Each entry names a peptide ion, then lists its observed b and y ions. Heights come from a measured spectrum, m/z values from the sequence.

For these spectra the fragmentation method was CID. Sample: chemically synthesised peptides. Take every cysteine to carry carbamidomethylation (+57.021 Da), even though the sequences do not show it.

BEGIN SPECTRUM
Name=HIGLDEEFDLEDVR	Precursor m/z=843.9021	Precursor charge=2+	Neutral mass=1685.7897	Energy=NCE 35
m/z	RelativeIntensity	Annotation
251.1503	12.0	b2
274.1874	26.0	y2
308.1717	2.0	b3
389.2143	5.0	y3
421.2558	6.0	b4
518.2569	5.0	y4
536.2827	17.0	b5
631.3409	30.0	y5
665.3253	8.0	b6
746.3679	9.0	y6
775.3727	15.0	y13++
794.3679	11.0	b7
893.4363	17.0	y7
941.4363	6.0	b8
1022.4789	15.0	y8
1056.4633	27.0	b9
1151.5215	33.0	y9
1169.5474	7.0	b10
1266.5485	21.0	y10
1298.5900	7.0	b11
1379.6326	6.0	y11
1413.6168	55.0	b12
1436.6539	100.0	y12
1512.6853	4.0	b13
1549.7380	9.0	y13
END SPECTRUM

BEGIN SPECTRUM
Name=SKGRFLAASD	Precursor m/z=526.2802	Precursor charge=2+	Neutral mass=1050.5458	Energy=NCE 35
m/z	RelativeIntensity	Annotation
216.1343	4.8	b2
221.0768	19.0	y2
292.1139	6.3	y3
345.2083	11.1	b6++
363.1510	6.3	y4
380.7269	15.9	b7++
390.2060	9.5	y7++
416.2454	71.4	b8++
418.7167	1.6	y8++
429.2568	6.3	b4
459.7614	100.0	b9++
476.2351	4.8	y5
482.7642	19.0	y9++
576.3253	4.8	b5
623.3035	3.2	y6
689.4093	33.3	b6
760.4464	36.5	b7
831.4835	42.8	b8
836.4261	41.3	y8
918.5156	3.2	b9
END SPECTRUM

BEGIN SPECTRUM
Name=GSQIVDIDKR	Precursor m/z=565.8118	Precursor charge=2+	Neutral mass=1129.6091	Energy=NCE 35
m/z	RelativeIntensity	Annotation
175.1190	45.0	y1
273.1194	20.0	b3
303.2139	75.0	y2
373.2138	5.0	y6++
386.2034	20.0	b4
418.2408	25.0	y3
429.7558	5.0	y7++
485.2718	40.0	b5
493.7851	55.0	y8++
531.3250	20.0	y4
537.3011	40.0	y9++
600.2988	15.0	b6
646.3519	45.0	y5
713.3828	15.0	b7
745.4203	65.0	y6
828.4098	100.0	b8
858.5043	60.0	y7
956.5048	30.0	b9
END SPECTRUM